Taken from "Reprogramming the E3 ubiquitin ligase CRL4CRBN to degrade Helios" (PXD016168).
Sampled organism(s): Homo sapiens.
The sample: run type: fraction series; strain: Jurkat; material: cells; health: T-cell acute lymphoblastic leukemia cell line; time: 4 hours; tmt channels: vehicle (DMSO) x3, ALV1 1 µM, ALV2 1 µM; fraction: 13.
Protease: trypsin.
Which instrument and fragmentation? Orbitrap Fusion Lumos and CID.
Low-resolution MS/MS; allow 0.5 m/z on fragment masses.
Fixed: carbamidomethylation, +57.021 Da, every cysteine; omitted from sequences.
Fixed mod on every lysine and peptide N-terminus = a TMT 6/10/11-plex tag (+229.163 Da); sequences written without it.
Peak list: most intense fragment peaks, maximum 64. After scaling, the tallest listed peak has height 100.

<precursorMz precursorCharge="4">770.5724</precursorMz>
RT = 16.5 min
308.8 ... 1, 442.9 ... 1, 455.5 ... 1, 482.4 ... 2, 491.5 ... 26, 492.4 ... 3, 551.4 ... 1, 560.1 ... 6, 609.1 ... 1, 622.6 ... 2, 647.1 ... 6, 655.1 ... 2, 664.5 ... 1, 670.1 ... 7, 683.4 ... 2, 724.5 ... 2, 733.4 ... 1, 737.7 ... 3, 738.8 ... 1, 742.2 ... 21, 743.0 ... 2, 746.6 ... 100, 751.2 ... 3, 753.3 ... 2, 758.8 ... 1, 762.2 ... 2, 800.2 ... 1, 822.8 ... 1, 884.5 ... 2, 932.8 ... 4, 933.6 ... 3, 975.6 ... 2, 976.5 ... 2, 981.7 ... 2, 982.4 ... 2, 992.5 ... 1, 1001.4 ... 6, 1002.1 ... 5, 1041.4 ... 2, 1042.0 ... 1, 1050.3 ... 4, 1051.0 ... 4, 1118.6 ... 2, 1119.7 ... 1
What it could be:
1. DRDYSDHPSGGSYRDS(ph)YESYGNSR	20%
2. DRDYSDHPSGGS(ph)YRDSYESYGNSR	20%
3. DRDYSDHPS(ph)GGSYRDSYESYGNSR	20%
The site of the modification is ambiguous.
Annotated peaks (first sequence): 491.5 is b6++, 560.1 is b7++, 683.4 is y6, 975.6 is y8, 976.5 is y8 isotope, 1050.3 is y18++